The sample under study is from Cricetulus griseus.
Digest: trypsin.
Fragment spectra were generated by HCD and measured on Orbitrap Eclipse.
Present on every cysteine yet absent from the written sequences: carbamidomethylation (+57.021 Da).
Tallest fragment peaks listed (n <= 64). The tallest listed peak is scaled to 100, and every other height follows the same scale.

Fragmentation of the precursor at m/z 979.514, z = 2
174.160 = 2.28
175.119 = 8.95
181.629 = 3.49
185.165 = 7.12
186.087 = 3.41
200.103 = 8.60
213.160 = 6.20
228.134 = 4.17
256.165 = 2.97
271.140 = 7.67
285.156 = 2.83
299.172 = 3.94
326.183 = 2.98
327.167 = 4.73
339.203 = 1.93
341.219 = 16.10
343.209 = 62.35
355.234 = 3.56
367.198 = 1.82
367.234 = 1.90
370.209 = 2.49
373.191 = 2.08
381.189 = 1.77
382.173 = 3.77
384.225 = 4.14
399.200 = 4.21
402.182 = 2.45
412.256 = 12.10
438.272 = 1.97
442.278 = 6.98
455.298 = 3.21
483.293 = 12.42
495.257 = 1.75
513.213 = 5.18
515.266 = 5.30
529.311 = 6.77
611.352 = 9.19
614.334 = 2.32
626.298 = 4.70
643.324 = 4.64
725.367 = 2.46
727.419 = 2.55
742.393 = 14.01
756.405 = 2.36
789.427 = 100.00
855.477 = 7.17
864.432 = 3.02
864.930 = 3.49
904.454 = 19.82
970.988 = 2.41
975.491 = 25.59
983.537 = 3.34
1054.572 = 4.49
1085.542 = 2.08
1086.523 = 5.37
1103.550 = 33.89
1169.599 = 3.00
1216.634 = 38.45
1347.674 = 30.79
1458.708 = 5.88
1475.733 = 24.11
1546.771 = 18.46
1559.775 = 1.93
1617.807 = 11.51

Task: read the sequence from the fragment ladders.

Converting the precursor at m/z 979.514 (2+) to neutral mass gives 1957.013 Da.

Start at 19.018 (water plus a proton) and follow the y series from the C-terminus:
y1 175.119: +156.101 = R
y3 343.209: +168.090 = possibly A + P
y4 442.278: +99.069 = V
y5 529.311: +87.033 = S
y7 789.427: +260.116 = possibly L/I + M(+15.99), or P + Y
y8 904.454: +115.027 = D
y9 975.491: +71.037 = A
y10 1103.550: +128.059 = Q
y11 1216.634: +113.084 = L/I
y12 1347.674: +131.040 = M
y13 1475.733: +128.059 = Q
y14 1546.771: +71.038 = A
y15 1617.807: +71.036 = A
From: last y ion; to: whole peptide (MH+); difference: 340.21 = a gap, left open

With a proton (1.007) as the starting point, the b ladder from the N-terminus reads:
b2 213.160: +212.153 = possibly L/I + V
b3 341.219: +128.059 = Q
b4 412.256: +71.037 = A
b5 483.293: +71.037 = A
b6 611.352: +128.059 = Q
b7 742.393: +131.041 = M
b8 855.477: +113.084 = L/I
b9 983.537: +128.060 = Q
b10 1054.572: +71.035 = A
b11 1169.599: +115.027 = D

Partial sequence: <212.153>QAAQMLQAD<260.116>SV<168.090>R. Each L may be isoleucine.

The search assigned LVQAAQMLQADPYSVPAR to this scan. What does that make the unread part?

212.153 Da is LV, whose residues add up to 212.152.
260.116 Da is PY, whose residues add up to 260.116.
168.090 Da is PA, whose residues add up to 168.090.
Total: 1957.009 Da calculated, 1957.013 Da from the precursor.

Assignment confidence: confident
Assigned peaks: 175.12 = y_1; 185.17 = a_2; 200.10 = internal QA; 213.16 = b_2; 228.13 = internal VQ; 271.14 = internal QAA; 299.17 = internal VQA; 326.18 = y_3-NH3; 341.22 = b_3; 343.21 = y_3; 370.21 = internal VQAA; 373.19 = internal QML; 399.20 = internal QAAQ; 402.18 = internal AAQM; 412.26 = b_4; 442.28 = y_4; 455.30 = a_5; 483.29 = b_5; 529.31 = y_5; 611.35 = b_6; 725.37 = b_7-NH3; 742.39 = b_7; 789.43 = y_7; 855.48 = b_8; 864.43 = y_16-H2O^2; 864.93 = y_16-NH3^2; 904.45 = y_8; 975.49 = y_9; 983.54 = b_9; 1054.57 = b_10; 1085.54 = y_10-H2O; 1086.52 = y_10-NH3; 1103.55 = y_10; 1169.60 = b_11; 1216.63 = y_11; 1347.67 = y_12; 1458.71 = y_13-NH3; 1475.73 = y_13; 1546.77 = y_14; 1617.81 = y_15